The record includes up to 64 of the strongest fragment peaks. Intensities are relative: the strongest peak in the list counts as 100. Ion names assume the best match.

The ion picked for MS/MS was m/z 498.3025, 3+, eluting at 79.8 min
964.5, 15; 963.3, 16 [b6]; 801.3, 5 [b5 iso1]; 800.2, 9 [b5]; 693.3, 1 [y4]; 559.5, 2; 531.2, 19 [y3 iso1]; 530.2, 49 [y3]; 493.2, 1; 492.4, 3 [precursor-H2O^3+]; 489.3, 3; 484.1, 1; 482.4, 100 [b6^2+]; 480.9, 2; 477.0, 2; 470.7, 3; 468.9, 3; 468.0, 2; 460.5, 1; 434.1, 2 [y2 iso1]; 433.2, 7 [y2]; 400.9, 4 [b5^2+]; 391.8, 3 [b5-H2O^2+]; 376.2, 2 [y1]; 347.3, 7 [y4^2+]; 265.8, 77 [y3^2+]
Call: (tmt)-WAISLYPGK(tmt)
Conf.: firm, 99%
PTMs: a TMT 6/10/11-plex tag on the N-terminus and a TMT 6/10/11-plex tag on K9 | Elemental formula: C67[13C]8H115N13[15N]2O16 | Monoisotopic mass: 1491.8855 Da | Precursor error: +0.1 ppm | Intensity explained: 90% | Cleavages seen: 4 of 8 | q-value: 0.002 | Source protein: Protein O-linked-mannose beta-1,4-N-acetylglucosaminyltransferase 2 (Pomgnt2, Q8BW41) | Residues: 476-484 | Order taken from the database: W1-L5

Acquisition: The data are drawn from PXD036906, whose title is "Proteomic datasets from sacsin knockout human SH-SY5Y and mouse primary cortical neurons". Sample from Mus musculus. The proteins underwent trypsin digestion. The fragments were produced by CID. Fragments were measured at unit resolution, so match them within 0.5 m/z.